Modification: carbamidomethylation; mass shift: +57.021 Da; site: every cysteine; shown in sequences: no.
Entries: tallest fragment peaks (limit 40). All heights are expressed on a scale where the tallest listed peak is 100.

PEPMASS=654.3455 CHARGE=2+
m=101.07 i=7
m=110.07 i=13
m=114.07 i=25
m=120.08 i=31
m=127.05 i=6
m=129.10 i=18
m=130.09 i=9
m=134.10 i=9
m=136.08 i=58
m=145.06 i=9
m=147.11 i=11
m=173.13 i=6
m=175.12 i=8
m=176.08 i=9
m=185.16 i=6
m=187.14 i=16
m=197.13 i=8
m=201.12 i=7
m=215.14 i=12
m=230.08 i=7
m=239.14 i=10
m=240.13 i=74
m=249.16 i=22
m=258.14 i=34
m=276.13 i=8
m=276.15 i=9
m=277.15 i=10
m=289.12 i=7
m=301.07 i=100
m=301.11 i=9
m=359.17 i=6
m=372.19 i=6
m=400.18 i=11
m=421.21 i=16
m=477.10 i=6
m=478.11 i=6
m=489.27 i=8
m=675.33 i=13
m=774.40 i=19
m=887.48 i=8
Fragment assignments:
147.11  y1+ +K
276.15  y2+ +E
489.27  y4+ +NV
675.33  y6+ +AD
774.40  y7+ +V
887.48  y8+ +I
145.06  b1+ +(carb)-T
258.14  b2+ +L
421.21  b3+ +Y
129.10  y1-H2O+
130.09  y1-NH3+
240.13  b2-H2O+
230.08  int(DN)
249.16  int(LY-CO)
277.15  int(LY)
301.11  int(ADN)
400.18  int(VADN)
136.08  imm. Y
Candidate peptides:
1) (carb)-TLYIVADNVEK (prob. 85%)
2) something unlisted (prob. 15%)
Mass error: -0.3 ppm | Matched intensity: 53% | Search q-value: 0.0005 | Source protein: Odorant-binding protein (Obp1f, P08937) | Position in protein: 34-44 | Organism: Rattus norvegicus | Residues the ladder does not order: A6-D7, N8-V9

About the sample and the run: Sample organism: Rattus norvegicus. Sample conditions: method: nanoLC-MS/MS, data-dependent acquisition, label-free. Enzymatic digestion was performed using trypsin.